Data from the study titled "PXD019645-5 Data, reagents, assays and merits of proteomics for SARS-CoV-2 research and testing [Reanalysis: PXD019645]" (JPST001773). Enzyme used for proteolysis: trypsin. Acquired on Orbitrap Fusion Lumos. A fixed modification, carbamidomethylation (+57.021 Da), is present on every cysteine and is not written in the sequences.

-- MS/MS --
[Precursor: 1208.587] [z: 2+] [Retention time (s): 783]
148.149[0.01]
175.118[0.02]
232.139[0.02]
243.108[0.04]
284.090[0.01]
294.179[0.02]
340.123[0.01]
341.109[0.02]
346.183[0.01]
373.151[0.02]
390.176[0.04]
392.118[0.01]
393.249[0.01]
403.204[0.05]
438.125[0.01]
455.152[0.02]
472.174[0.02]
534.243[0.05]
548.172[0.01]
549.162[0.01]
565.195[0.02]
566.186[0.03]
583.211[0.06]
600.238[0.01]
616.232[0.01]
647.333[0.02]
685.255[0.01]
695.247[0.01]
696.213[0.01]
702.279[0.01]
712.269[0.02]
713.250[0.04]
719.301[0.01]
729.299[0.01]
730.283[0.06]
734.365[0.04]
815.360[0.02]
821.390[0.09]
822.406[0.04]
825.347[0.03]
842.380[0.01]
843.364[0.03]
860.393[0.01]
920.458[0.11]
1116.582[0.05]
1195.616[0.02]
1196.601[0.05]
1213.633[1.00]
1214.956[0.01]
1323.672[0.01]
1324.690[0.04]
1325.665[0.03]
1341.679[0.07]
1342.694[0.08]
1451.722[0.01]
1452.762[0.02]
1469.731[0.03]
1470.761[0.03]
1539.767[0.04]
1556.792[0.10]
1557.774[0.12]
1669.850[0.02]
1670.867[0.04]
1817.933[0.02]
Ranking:
  GNGENQFISQQPPVVSSIMGNGR (very high, 99%)
Modifications: none
Elemental formula: C101H162N32O35S
Explained intensity: 80%
Cleavages seen: 17 of 22
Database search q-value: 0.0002
Measured neutral mass: 2415.159 Da
Assignments: 175.118 y1, 232.139 y2, 243.108 int. NQ, 294.179 int. PPV, 340.123 b4-H2O, 341.109 b4-NH3, 346.183 y3, 390.176 int. NQF, 393.249 int. PPVV, 403.204 y4, 455.152 b5-NH3, 472.174 b5, 534.243 y5, 583.211 b6-NH3, 600.238 b6, 647.333 y6, 729.299 b7-H2O, 730.283 b7-NH3, 734.365 y7, 821.390 y8, 842.380 b8-H2O, 843.364 b8-NH3, 860.393 b8, 920.458 y9, 1116.582 y11, 1195.616 y12-H2O, 1196.601 y12-NH3, 1213.633 y12, 1323.672 y13-H2O, 1324.690 y13-NH3, 1341.679 y13, 1342.694 y13 isotope, 1451.722 y14-H2O, 1469.731 y14, 1539.767 y15-NH3, 1556.792 y15, 1669.850 y16, 1670.867 y16 isotope